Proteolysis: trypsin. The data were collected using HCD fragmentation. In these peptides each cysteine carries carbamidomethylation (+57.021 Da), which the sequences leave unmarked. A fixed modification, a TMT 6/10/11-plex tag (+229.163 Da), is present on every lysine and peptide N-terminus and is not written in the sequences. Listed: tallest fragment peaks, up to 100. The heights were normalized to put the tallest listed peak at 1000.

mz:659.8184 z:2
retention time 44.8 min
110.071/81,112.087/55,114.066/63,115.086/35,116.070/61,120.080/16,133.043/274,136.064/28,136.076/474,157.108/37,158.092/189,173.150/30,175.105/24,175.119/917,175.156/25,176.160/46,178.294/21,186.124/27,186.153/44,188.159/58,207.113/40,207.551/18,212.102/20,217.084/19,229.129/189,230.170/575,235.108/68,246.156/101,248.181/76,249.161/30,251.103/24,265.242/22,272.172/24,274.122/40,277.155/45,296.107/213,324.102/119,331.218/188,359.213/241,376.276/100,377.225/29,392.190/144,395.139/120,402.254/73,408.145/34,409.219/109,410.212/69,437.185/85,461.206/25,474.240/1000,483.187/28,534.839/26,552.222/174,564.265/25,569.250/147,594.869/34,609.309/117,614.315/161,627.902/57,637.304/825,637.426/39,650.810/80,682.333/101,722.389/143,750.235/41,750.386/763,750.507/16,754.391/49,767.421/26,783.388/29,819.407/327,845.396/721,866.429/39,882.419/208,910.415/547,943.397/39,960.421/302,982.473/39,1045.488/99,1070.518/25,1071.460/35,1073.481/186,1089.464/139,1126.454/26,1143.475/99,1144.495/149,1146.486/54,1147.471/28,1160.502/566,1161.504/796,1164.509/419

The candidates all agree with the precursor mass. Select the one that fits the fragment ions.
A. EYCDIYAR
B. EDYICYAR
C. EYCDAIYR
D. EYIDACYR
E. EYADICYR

Candidate B: EDYICYAR.

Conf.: 0.99
Interpreted peaks: 112.09 is R-17 immonium; 133.04 is C(cam) immonium; 136.08 is Y immonium; 157.11 is y1-18; 158.09 is y1-17; 175.12 is y1; 207.11 is int YA-28; 229.13 is y2-17; 230.17 is whole tag; 235.11 is int YA; 246.16 is y2; 249.16 is int YI-28; 274.12 is int IC; 277.16 is int YI; 296.11 is int CY-28; 324.10 is int CY; 331.22 is a1; 359.21 is b1; 392.19 is y3-17; 395.14 is int CYA; 409.22 is y3; 437.19 is int YIC; 474.24 is b2; 552.22 is y4-17; 569.25 is y4; 609.31 is a3; 637.30 is b3; 650.81 is parent-18^2; 682.33 is y5; 722.39 is a4; 750.39 is b4; 845.40 is y6; 882.42 is a5; 910.42 is b5; 943.40 is y7-17; 960.42 is y7; 1045.49 is a6; 1073.48 is b6